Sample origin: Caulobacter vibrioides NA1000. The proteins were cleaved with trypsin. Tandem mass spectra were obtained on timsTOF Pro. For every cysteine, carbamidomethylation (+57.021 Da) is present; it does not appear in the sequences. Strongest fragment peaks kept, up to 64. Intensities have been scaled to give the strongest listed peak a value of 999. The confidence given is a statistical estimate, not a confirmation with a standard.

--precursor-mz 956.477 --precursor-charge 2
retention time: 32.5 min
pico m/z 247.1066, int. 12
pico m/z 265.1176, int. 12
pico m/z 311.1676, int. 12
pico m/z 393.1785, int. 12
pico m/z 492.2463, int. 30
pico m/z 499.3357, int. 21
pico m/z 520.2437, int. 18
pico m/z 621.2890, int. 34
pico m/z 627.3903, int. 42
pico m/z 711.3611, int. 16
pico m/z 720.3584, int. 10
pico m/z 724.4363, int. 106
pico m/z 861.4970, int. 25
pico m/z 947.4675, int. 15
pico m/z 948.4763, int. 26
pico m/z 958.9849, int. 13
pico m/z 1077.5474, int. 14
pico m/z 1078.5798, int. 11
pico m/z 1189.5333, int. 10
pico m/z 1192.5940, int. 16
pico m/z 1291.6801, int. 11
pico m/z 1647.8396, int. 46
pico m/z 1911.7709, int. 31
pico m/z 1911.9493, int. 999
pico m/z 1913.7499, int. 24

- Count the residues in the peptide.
  A total of 17 residues.

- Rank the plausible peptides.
  TYGAVEVDESHPEPLIR (confidence 0.99)

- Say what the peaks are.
  627.3903 y5
724.4363 y6
861.4970 y7
1192.5940 y10
1647.8396 y15
265.1176 b2
393.1785 b4
492.2463 b5
621.2890 b6
720.3584 b7
247.1066 b2-H2O
947.4675 p-H2O^2+
1911.9493 p

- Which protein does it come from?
  Protease HtpX homolog (htpX, B8H051), residues 55 to 71.

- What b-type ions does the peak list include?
  b2, b4, b5, b6 and b7.

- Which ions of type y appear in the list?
  y5, y6, y7, y10 and y15.